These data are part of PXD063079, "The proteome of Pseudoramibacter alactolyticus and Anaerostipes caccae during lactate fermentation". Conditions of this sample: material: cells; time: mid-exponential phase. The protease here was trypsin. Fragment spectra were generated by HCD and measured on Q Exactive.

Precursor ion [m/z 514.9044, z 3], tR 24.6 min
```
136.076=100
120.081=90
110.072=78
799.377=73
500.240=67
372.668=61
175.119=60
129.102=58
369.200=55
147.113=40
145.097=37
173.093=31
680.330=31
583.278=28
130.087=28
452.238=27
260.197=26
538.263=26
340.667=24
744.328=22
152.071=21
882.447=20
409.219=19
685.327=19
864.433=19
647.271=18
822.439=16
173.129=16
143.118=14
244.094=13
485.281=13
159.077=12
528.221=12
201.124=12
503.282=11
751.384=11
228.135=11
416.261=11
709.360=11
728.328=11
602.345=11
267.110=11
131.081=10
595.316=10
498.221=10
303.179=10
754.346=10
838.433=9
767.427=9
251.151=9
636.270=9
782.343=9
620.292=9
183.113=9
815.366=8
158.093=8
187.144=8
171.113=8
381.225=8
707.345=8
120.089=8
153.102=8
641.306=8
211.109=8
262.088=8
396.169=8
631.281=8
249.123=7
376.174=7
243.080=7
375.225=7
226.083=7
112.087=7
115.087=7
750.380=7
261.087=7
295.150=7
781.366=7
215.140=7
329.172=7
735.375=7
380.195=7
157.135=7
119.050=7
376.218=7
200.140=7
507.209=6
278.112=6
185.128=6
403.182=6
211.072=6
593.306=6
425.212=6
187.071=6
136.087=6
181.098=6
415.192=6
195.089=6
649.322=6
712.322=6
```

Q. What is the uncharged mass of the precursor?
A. It comes to 1541.691 Da, via (m/z − 1.00728) × 3.

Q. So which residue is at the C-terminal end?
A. R = arginine.

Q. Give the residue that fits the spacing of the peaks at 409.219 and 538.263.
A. A residue mass of 129.043, that of glutamate (E), matches the observed gap of 129.044.

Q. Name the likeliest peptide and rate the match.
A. ASLHEFNPM(ox)MGHR (strong, 95%)

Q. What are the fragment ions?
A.
Imm-F: 120.08
Imm-H: 110.07
b7+: 799.38
y4+: 500.24
y6++: 372.67
y1+: 175.12
y3+: 369.20
y6-CH4SO+: 680.33
y5-CH4SO+: 583.28
b5+: 538.26
y6-CH4SO++: 340.67
y6+: 744.33
b4+: 409.22
b6+: 685.33
y5+: 647.27
b2+: 159.08
internal-HEFN: 528.22
a2+: 131.08
y10++: 636.27
b7-NH3+: 782.34
y1-NH3+: 158.09
a4+: 381.23
Imm-R-NH3: 112.09
y2-NH3+: 295.15
b7-H2O+: 781.37
internal-LHE: 380.20

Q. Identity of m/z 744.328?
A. The signal at m/z 744.328 is annotated y6+: the last 6 residues (PMMGHR), charge 1+.